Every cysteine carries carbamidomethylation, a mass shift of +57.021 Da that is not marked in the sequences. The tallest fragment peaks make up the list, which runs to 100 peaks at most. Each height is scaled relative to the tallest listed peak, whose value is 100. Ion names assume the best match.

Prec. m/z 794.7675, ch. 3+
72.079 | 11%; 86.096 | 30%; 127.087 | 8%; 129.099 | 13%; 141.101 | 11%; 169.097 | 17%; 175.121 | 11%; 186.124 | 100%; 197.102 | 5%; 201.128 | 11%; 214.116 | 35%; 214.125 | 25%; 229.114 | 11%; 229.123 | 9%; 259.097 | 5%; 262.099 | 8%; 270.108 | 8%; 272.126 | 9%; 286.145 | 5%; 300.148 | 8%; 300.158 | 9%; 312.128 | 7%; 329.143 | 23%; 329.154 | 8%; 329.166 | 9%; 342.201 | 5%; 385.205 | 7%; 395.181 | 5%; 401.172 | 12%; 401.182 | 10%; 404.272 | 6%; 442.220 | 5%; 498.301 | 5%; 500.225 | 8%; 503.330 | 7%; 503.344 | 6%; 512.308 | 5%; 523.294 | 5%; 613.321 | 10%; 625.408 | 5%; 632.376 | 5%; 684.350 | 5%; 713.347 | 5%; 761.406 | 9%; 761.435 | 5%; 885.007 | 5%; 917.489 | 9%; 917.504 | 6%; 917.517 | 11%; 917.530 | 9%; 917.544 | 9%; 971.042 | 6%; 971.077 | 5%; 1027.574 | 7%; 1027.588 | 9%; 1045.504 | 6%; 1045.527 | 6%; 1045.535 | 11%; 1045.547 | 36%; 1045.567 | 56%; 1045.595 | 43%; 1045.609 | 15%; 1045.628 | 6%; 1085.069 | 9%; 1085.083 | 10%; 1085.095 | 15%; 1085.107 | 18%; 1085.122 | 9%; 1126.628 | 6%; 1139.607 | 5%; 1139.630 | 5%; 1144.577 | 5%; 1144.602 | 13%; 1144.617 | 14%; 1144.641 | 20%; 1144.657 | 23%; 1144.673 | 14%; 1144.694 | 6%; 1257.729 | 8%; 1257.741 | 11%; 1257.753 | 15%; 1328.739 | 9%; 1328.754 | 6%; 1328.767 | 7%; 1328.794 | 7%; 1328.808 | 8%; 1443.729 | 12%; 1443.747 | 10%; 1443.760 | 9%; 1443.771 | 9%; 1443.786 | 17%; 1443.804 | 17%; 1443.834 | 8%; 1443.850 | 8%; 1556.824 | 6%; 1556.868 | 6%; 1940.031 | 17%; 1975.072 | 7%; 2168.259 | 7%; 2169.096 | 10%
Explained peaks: 175.121 -> y1+ +R; 503.330 -> y4+ +VKT; 632.376 -> y5+ +E; 761.406 -> y6+ +E; 917.504 -> y8+ +GV; 1045.567 -> y10+ +GA; 523.294 -> y10++; 1144.641 -> y11+ +V; 1257.729 -> y12+ +L; 1328.754 -> y13+ +A; 1443.786 -> y14+ +D; 1556.868 -> y15+ +I; 885.007 -> y17++ +VL; 971.042 -> y19++ +GD; 1027.574 -> y20++ +L; 1085.095 -> y21++ +D; 214.116 -> b2+ +NV; 329.143 -> b3+ +D; 713.347 -> b7+; 1126.628 -> y11-H2O+; 1045.547 -> b21-NH3++; 186.124 -> a2+; 272.126 -> int(GDV); 300.158 -> int(IDA); 342.201 -> int(LID); 72.079 -> imm. V; 86.096 -> imm. L/I
Best hit: NVDLGDVLIDALVGAGVEEVKTR
Match confidence: confident, 99%
Chemical formula: C103H176N28O36; Monoisotopic mass: 2381.2802 Da; Precursor mass error: +0.2 ppm; Bonds covered: 16 of 22; From protein: DNA-directed RNA polymerase subunit beta' (rpoC, A0A423V2V0); Measured neutral mass: 2381.281 Da; Residues whose order the peaks leave open: N1-V2, G5-D6, G14-A15, G16-V17, V20-T22

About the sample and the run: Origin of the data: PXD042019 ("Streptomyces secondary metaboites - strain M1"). The biological material was derived from Streptomyces globisporus. Conditions of this sample: strain: M1 (rhizosphere isolate); material: mycelium (intracellular proteins); time: 3 days; extract: tryptic/Lys-C peptides of TCA-precipitated protein. The digest was prepared with trypsin. Data acquired on TripleTOF 5600.